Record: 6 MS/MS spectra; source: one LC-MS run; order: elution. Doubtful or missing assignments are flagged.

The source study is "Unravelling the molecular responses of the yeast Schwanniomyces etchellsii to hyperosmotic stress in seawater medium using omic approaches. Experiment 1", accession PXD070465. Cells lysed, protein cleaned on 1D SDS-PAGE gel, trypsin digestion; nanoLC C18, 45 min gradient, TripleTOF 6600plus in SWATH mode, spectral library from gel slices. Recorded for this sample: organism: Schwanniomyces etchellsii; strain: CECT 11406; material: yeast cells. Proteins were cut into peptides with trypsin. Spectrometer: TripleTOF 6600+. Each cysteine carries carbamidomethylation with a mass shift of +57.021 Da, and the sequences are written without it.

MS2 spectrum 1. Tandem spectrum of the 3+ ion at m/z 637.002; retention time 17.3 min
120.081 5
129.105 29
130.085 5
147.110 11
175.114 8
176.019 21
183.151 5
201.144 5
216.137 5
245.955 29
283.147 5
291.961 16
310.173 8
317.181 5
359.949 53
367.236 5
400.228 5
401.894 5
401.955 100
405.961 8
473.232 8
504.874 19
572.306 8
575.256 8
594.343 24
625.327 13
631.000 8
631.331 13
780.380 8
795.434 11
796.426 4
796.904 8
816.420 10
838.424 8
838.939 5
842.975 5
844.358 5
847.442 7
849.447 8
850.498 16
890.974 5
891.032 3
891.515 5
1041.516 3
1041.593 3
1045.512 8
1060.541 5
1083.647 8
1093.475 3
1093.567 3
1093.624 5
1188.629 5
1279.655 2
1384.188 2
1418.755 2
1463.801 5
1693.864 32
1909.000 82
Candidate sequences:
  SKTEELQNESLKVFEK	90%
Modified residues: none
Chemical formula: C83H137N21O30
Residues the ladder does not order: S1-K2, L6-Q7, N8-E9, S10-E15
Explained peaks: precursor (1909.000), y14 (1693.864), y7 (850.498), precursor-17^3 (631.331), y1 (147.110), b7 (816.420), precursor-18^3 (631.000), b5 (575.256), y13^2 (796.904), y14-18^2 (838.424), y14^2 (847.442), y12 (1463.801), y14-17^2 (838.939), Imm-F (120.081), y1-17 (130.085), b2 (216.137), b3 (317.181), y9 (1093.567)

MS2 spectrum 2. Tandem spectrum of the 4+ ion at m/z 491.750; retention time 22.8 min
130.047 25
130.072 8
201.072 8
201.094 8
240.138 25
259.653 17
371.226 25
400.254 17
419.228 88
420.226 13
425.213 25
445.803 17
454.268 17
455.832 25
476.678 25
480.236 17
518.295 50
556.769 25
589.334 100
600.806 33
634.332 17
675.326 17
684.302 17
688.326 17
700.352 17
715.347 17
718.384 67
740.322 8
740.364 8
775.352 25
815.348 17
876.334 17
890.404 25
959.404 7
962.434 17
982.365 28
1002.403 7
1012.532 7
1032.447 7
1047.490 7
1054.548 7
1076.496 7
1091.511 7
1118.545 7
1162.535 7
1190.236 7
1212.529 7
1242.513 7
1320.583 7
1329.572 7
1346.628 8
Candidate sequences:
  EKLTDDMKDAVEAVNSAK	90%
Modified residues: none
Chemical formula: C81H138N22O32S
Residues the ladder does not order: E1-L3, T4-D9, A10-V11, N15-K18
Explained peaks: y6 (589.334), y4 (419.228), y7 (718.384), y5 (518.295), b2-18 (240.138), b3 (371.226), y5^2 (259.653), b4-18 (454.268), b12^2 (688.326), y7-18 (700.352), b13-17^2 (715.347), b9 (1076.496)

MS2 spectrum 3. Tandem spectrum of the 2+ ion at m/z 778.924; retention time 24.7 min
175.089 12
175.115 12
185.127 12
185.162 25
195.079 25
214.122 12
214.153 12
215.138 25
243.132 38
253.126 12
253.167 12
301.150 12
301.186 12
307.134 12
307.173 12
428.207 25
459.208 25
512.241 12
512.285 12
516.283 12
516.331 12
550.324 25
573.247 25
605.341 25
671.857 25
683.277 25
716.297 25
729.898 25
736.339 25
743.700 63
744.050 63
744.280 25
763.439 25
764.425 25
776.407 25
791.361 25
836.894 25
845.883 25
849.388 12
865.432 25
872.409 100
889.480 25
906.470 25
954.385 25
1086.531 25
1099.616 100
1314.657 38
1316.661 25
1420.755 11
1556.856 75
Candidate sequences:
  TIDQPILYTLSHR	90%
Modified residues: none
Chemical formula: C70H113N19O21
Residues the ladder does not order: T1-I2, D3-Q4, P5-I6, Y8-T9, L10-R13
Explained peaks: y9 (1099.616), y6 (776.407), b2 (215.138), y9^2 (550.324), y10-18^2 (605.341), y11^2 (671.857), b7-18 (763.439), b7-17 (764.425), y7 (889.480), y4 (512.285)

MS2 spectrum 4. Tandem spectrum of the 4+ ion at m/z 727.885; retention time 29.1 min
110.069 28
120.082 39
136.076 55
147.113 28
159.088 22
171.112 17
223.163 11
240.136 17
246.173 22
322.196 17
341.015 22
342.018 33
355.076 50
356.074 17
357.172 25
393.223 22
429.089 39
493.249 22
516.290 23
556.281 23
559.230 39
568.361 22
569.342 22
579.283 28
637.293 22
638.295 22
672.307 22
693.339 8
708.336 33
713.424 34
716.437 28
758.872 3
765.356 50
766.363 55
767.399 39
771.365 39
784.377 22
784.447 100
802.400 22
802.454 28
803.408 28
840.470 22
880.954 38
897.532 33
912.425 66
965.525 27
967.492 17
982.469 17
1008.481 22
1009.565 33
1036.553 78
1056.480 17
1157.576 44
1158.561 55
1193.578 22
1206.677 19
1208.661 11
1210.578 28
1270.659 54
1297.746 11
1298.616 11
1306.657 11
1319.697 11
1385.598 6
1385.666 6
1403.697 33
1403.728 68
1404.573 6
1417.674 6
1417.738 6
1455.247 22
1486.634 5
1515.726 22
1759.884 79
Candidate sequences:
  RALVQFSYAIGVAEPLSVHVDTYGTSK	90%
Modified residues: none
Chemical formula: C132H206N34O40
Residues the ladder does not order: R1-Q5, F6-S7, A13-E14, S17-V20, D21-S26
Explained peaks: b7-18 (784.447), y17 (1759.884), b9 (1036.553), y13 (1403.728), Imm-Y (136.076), Imm-F (120.082), y7 (771.365), Imm-H (110.069), y1 (147.113), b7 (802.454), b8 (965.525), y14-17 (1515.726), b7-17^2 (393.223), b5 (568.361), y15^2 (802.400), y11 (1193.578), b11 (1206.677), y12 (1306.657)

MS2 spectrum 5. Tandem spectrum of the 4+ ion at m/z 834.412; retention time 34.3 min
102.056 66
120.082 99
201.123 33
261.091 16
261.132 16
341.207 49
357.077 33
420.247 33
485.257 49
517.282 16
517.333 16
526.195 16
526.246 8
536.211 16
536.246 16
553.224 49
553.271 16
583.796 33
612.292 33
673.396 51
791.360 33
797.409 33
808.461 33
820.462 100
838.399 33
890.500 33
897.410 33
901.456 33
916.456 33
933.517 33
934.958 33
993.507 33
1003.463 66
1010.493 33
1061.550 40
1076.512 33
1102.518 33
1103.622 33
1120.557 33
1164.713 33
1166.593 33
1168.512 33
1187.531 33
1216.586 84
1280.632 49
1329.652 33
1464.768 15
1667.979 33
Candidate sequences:
  SLDDDKELSVNLPQEDTPEFEIFSTQLPK	90%
Modified residues: none
Chemical formula: C147H228N34O54
Residues the ladder does not order: S1-L2, D3-S9, P13-I22, S24-K29
Explained peaks: y7 (820.462), Imm-F (120.082), b11 (1216.586), Imm-E (102.056), b9 (1003.463), y6 (673.396), b2 (201.123), b10 (1102.518), y20^2 (1166.593), b12 (1329.652)

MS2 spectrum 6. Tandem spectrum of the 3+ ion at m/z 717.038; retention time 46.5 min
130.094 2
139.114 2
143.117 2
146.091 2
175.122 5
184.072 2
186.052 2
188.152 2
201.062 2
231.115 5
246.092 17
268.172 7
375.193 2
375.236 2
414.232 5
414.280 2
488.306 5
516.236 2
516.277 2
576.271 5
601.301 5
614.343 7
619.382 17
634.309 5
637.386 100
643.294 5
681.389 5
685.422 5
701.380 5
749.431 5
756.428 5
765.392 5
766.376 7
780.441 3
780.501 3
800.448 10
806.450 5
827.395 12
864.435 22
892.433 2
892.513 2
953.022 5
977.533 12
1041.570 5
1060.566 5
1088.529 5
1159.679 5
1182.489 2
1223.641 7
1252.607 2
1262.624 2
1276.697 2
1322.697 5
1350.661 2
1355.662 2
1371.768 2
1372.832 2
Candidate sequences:
  MNPAVSNLVVM(+15.99)LVMM(+15.99)QLAR	50%
  MNPAVSNLVVM(+15.99)LVM(+15.99)MQLAR	40%
Explained peaks (first sequence): y7 (864.435), b2 (246.092), b8 (827.395), y8 (977.533), y7-64 (800.448), y10 (1223.641), y1 (175.122), y6-64 (701.380), y6 (765.392), y9-64 (1060.566), y11 (1322.697)